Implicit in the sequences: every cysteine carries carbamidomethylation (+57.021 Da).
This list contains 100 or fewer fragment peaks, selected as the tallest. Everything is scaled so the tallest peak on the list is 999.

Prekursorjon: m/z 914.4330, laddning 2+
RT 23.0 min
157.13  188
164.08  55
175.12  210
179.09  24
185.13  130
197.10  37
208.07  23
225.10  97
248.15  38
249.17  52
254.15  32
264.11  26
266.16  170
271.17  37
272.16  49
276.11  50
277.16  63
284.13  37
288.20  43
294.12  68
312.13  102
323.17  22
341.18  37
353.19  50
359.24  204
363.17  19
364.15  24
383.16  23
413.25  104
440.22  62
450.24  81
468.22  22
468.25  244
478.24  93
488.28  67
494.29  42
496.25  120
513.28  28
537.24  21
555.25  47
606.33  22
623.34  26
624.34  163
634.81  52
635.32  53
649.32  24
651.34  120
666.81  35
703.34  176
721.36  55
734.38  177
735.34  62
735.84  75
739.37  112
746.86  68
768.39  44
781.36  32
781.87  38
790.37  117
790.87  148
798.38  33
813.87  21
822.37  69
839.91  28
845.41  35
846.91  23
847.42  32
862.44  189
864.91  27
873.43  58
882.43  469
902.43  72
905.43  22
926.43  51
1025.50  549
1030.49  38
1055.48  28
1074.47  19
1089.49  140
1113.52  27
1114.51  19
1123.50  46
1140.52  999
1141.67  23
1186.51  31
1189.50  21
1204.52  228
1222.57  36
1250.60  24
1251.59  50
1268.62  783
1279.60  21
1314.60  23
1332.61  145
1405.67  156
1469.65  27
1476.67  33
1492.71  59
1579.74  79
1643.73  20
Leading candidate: AISSHKDYQM[+15.9949]YEAIR (confidence 0.99)
Mods: oxidation on M10; Elemental formula: C79H122N22O26S; Precursor mass error: -5.8 ppm; Matched intensity: 80%; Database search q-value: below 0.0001
Peak assignments:
  1140.52 y9-CH4SO
  1268.62 y10-CH4SO
  1025.50 y8-CH4SO
  882.43 p-CH4SO(2+)
  468.25 a5
  1204.52 y9
  175.12 y1
  359.24 y3
  862.44 y7-CH4SO
  157.13 a2
  734.38 y6-CH4SO
  703.34 y11-CH4SO(2+)
  624.34 b6
  1405.67 y11-CH4SO
  790.87 y13-CH4SO(2+) iso1
  1332.61 y10
  1089.49 y8
  185.13 b2
  496.25 b5
  651.34 y5
  790.37 y13-CH4SO(2+)
  739.37 b7
  312.13 SSH internal
  478.24 b5-H2O
  1579.74 y13-CH4SO
  735.84 y11(2+) iso1
  902.43 b8
  822.37 y13(2+)
  294.12 SSH-H2O internal
  488.28 y4
  735.34 y11(2+)
  440.22 SSHK internal
  1492.71 y12-CH4SO
  721.36 b7-H2O
  635.32 y10-CH4SO(2+) iso1
  634.81 y10-CH4SO(2+)
  926.43 y7
  353.19 SHK internal
  272.16 b3
  288.20 y2
  1030.49 b9
  341.18 b4-H2O
  271.17 y2-NH3
  666.81 y10(2+)
  798.38 y6
  1476.67 b13-CH4SO
  254.15 b3-H2O
  1186.51 y9-H2O
  1113.52 b10-CH4SO
  364.15 YEA internal
  1314.60 y10-H2O
  606.33 b6-H2O
  905.43 p-H2O(2+)
  468.22 SHKD internal
  1643.73 y13

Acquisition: The sample was sourced from Flavobacterium johnsoniae UW101. The sample: strain: UW101; material: soluble fraction; extract: SDS-PAGE gel bands, trypsin digest. The peptides result from digestion with trypsin. Instrument of acquisition: Orbitrap Fusion Lumos.